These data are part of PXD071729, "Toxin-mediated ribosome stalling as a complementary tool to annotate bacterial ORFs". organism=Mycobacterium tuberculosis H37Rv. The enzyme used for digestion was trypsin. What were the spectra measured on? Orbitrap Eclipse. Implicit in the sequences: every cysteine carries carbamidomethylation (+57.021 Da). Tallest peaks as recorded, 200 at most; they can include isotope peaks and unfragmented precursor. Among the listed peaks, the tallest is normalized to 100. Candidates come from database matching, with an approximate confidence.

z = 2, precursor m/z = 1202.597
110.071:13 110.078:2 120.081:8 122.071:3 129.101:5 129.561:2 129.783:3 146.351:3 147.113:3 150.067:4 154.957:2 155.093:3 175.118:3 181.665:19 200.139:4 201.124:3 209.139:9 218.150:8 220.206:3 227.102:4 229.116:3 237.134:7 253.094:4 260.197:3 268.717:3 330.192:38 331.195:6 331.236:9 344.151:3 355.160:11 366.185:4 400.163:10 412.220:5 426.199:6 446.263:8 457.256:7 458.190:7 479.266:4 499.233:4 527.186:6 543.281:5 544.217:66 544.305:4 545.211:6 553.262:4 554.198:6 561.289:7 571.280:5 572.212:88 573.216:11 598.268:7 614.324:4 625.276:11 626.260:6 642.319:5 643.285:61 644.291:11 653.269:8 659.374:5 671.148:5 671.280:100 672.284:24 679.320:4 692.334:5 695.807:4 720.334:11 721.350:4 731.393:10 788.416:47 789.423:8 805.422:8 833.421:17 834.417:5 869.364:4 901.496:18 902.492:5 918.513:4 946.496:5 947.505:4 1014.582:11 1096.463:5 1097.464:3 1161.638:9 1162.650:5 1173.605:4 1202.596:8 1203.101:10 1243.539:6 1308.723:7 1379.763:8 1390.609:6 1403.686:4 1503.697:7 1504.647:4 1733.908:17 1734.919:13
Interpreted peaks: 147.113 (y1), 218.150 (y2), 331.236 (y3), 446.263 (y4), 561.289 (y5), 731.393 (y7), 788.416 (y8), 901.496 (y9), 1014.582 (y10), 1161.638 (y11), 1308.723 (y12), 1379.763 (y13), 1733.908 (y16), 572.212 (b5), 671.280 (b6), 1096.463 (b10), 1243.539 (b11), 1390.609 (b12), 695.807 (b12++), 1503.697 (b13), 129.101 (y1-H2O), 200.139 (y2-H2O), 201.124 (y2-NH3), 543.281 (y5-H2O), 554.198 (b5-H2O), 653.269 (b6-H2O), 544.217 (a5), 643.285 (a6), 1202.596 (precursor++), 209.139 (int HV-CO), 227.102 (int PE), 237.134 (int HV), 253.094 (int DH), 355.160 (int PEQ), 366.185 (int AFF), 400.163 (int FDH), 426.199 (int PEQA), 479.266 (int AFFL), 499.233 (int FDHV), 720.334 (int PEQAFF), 110.071 (imm H), 120.081 (imm F), 573.216 (b5 M+1), 644.291 (a6 M+1), 672.284 (b6 M+1), 789.423 (y8 M+1), 902.492 (y9 M+1), 1097.464 (b10 M+1), 1162.650 (y11 M+1), 1203.101 (precursor++ M+1), 1734.919 (y16 M+1)
Top candidate: GDFDHVPEQAFFLIGGLDDLAK
Probability: 99%
Other possibilities: none close
Mods: none | Molecular formula: C111H162N26O34 | Calculated monoisotopic mass: 2403.1747 Da | Matched intensity: 74% | Cleavages seen: 14 of 21 | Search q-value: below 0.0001 | From protein: ATP synthase subunit beta (atpD, P9WPU5) | Protein's organism: Mycobacterium tuberculosis | Measured neutral mass: 2403.179 Da | Order not shown by the fragments: G1-H5, P7-Q9, G16-L17